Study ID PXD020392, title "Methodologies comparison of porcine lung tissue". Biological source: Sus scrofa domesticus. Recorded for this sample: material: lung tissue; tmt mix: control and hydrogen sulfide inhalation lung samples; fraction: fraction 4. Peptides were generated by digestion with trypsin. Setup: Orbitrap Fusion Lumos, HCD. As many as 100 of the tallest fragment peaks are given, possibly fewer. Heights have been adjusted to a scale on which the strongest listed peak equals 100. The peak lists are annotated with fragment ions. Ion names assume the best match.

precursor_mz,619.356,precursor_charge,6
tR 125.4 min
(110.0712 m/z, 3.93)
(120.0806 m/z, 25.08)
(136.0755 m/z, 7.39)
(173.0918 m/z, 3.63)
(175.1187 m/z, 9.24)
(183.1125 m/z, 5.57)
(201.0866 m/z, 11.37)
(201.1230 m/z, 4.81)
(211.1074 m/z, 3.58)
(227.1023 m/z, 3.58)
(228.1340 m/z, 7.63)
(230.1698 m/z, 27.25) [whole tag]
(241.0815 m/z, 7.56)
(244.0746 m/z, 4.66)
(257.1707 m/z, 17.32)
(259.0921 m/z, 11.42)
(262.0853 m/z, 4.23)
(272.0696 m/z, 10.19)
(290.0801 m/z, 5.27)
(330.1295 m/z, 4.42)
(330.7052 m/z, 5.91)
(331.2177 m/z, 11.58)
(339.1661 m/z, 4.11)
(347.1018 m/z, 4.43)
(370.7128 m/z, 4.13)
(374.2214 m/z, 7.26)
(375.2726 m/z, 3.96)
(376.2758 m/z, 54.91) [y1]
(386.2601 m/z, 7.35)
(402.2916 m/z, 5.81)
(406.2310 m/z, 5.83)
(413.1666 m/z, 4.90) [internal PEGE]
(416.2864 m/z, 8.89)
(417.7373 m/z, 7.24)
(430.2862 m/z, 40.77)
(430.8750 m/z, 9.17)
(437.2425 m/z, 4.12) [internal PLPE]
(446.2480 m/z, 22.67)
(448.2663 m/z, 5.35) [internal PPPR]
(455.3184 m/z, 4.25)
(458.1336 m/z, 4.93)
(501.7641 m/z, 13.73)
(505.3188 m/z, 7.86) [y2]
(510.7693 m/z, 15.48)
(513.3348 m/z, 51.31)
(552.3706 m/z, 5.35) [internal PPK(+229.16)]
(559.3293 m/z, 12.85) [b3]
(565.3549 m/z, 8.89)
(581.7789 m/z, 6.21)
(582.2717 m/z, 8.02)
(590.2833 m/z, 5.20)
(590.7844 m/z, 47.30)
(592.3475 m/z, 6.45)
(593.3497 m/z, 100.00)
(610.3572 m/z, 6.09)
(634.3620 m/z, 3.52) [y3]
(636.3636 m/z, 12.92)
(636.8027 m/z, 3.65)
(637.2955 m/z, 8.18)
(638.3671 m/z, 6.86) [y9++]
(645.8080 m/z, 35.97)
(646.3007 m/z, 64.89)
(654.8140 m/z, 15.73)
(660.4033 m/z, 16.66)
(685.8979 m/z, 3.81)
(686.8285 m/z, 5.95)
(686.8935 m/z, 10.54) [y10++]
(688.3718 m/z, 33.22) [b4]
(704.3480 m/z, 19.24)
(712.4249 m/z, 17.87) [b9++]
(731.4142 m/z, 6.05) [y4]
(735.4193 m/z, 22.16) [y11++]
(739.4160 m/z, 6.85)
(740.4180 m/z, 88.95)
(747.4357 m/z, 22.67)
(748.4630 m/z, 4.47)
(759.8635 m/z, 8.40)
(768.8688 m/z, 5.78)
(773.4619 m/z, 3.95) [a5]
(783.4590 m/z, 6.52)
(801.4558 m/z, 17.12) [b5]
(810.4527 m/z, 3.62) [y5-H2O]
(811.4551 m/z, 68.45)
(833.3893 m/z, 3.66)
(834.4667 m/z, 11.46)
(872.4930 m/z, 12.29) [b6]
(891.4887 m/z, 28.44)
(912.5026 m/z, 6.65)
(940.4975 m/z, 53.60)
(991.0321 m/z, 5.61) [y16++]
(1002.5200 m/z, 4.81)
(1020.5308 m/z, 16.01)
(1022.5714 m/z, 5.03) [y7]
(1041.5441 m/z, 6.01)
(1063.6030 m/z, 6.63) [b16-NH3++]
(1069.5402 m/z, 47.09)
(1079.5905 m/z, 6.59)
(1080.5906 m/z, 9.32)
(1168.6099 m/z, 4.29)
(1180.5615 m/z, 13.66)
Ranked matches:
1) (+229.16)-LTDELAPPK(+229.16)PPLPEGEVPPPRPPPPEEK(+229.16) [confident, 98%]
Elemental formula: C163[13C]12H279N36[15N]3O48
Intensity explained: 19%
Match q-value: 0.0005
Measured neutral mass: 3710.092 Da
Likely co-fragmented peptide: (+229.16)-TVYFAEEVQC(+57.02)EGSSFHK(+229.16) [z=4] - b2 430.2862, y2 513.3348, b3 593.3497, y3 660.4033, b4 740.4180, y4 747.4357, b5 811.4551, y5 834.4667, y6 891.4887, b6 940.4975, y7 1020.5308, b7 1069.5402, b8 1168.6099, y8 1180.5615